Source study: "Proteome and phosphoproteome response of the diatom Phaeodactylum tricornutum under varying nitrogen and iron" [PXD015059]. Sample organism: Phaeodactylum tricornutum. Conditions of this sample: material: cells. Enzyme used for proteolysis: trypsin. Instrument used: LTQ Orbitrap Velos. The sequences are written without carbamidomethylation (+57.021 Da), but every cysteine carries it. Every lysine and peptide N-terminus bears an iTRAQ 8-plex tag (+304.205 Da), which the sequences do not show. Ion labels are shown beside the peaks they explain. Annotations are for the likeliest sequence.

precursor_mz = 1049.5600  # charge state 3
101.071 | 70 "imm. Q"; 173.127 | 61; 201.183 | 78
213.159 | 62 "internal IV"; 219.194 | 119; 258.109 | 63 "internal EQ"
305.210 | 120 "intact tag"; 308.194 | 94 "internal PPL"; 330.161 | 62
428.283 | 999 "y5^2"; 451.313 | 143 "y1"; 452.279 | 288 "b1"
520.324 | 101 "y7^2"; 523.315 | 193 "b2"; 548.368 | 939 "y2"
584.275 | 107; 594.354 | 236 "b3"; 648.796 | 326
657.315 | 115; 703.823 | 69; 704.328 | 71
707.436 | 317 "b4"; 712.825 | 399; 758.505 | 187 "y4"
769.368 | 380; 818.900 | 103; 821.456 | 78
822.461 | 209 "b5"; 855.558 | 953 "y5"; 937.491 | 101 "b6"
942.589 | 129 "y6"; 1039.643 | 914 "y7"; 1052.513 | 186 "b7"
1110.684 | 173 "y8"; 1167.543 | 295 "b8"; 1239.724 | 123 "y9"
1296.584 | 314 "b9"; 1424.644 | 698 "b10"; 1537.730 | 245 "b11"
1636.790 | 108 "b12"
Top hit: FAALDDDDEQIVASLEAPSPPLPK (almost certain, 99%)
Error: -2.0 ppm; Intensity explained: 81%; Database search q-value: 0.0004; Protein's organism: Phaeodactylum tricornutum; Residues the ladder does not order: A13-L15, P21-L22